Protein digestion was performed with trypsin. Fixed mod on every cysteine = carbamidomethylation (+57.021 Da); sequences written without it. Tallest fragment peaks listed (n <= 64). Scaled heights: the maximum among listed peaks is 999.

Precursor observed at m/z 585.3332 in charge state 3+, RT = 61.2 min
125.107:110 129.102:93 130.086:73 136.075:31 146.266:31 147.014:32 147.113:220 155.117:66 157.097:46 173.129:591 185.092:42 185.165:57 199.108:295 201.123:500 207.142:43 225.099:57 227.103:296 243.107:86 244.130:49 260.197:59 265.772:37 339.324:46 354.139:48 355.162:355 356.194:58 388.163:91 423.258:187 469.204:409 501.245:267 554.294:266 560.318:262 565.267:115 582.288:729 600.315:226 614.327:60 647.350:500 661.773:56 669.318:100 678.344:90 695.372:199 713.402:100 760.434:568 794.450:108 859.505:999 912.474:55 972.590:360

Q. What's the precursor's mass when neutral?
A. Neutral mass = 3 × (m/z − 1.00728) = 1752.978 Da.

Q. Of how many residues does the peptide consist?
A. 15 residues.

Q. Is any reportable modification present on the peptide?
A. Nope.

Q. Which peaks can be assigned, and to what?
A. y7 at 859.505, internal PEQNL at 582.288, a2 at 173.129, y6 at 760.434, b2 at 201.123, y5 at 647.350, internal PEQN at 469.204, y8 at 972.590, internal PEQ at 355.162, internal PE at 227.103, internal PE-CO at 199.108, internal LSHY at 501.245, y4 at 560.318, y1 at 147.113, internal PEQNLI at 695.372, y3 at 423.258, b6 at 669.318, y1-H2O at 129.102, internal SHY at 388.163, internal QN at 243.107, y1-NH3 at 130.086, y2 at 260.197, internal QNL at 356.194, internal SH at 225.099, internal SP-CO at 157.097, internal SP at 185.092, immonium Y at 136.075

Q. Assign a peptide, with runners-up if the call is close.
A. LSPEQNLIVLSHYLK 99%